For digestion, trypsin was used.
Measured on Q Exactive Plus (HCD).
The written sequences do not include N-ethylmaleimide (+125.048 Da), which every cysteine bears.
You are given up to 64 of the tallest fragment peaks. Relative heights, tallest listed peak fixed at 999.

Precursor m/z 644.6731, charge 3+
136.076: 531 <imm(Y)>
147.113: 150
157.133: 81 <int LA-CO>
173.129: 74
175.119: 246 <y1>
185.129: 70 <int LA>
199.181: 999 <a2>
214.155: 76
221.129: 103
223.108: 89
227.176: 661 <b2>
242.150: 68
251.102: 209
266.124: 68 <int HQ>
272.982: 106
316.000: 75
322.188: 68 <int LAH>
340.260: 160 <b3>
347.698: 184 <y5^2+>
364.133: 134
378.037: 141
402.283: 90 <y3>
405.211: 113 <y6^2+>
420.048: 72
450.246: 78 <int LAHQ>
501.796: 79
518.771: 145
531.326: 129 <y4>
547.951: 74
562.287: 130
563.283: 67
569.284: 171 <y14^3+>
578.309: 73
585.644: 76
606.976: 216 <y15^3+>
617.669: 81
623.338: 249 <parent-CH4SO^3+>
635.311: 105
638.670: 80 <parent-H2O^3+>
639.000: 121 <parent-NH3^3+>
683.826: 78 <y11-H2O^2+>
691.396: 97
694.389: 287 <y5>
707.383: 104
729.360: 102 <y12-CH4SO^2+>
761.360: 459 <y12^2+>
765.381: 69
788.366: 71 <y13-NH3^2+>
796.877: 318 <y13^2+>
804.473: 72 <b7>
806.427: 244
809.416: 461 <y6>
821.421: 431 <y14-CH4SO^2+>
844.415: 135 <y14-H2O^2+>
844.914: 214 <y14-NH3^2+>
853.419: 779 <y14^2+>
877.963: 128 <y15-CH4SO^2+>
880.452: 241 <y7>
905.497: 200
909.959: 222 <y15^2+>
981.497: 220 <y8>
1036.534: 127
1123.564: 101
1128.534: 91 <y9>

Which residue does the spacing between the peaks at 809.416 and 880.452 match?
The gap comes to 71.036. The residue that fits is alanine (A), residue mass 71.037.

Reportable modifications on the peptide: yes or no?
Yes, list oxidation on M8.

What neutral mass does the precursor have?
1930.997 Da, where the mass equals 3 times (m/z − 1.00728).

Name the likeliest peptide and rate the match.
LLLAHQQM[Oxidation]TADYEKVR (high)